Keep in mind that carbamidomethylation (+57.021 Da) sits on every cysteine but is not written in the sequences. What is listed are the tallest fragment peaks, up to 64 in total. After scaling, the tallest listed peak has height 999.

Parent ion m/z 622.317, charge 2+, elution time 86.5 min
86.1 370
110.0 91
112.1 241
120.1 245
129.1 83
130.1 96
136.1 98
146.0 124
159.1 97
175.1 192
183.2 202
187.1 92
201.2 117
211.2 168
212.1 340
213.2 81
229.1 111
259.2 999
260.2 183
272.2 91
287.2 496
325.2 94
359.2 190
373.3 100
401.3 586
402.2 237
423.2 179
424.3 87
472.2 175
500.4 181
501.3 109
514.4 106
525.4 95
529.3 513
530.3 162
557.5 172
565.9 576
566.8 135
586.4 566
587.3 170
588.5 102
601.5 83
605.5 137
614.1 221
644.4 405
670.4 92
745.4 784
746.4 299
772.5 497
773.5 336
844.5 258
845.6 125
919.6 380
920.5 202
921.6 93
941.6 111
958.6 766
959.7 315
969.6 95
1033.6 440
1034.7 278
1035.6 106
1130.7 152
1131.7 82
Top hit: LPNFWYFTR
Reliability: confident, 99%
Other contenders: none close
Mods: none; Chemical formula: C63H82N14O13; Intensity explained: 31%; Backbone bonds with an ion: 7 of 8; Protein match: Ser/Thr phosphatase family protein (TGME49_297650, S8GJY7); Species: Toxoplasma gondii; Precursor neutral mass: 1242.619 Da; Residues the ladder does not order: F7-T8
Fragment matches: 120.1 Imm-F, 136.1 Imm-Y, 159.1 Imm-W, 175.1 y1, 183.2 a2, 211.2 b2, 325.2 b3, 423.2 y3, 472.2 b4, 565.9 y8(2+), 586.4 y4, 587.3 y4 13C, 772.5 y5, 919.6 y6, 920.5 y6 13C, 1033.6 y7, 1034.7 y7 13C, 1130.7 y8, 1131.7 y8 13C

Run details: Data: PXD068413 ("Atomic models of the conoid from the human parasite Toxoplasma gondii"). Species sampled: Toxoplasma gondii. Protease for the digest: trypsin. What were the spectra measured on? Orbitrap Eclipse. Fragment masses are of low resolution, good to about 0.5 m/z.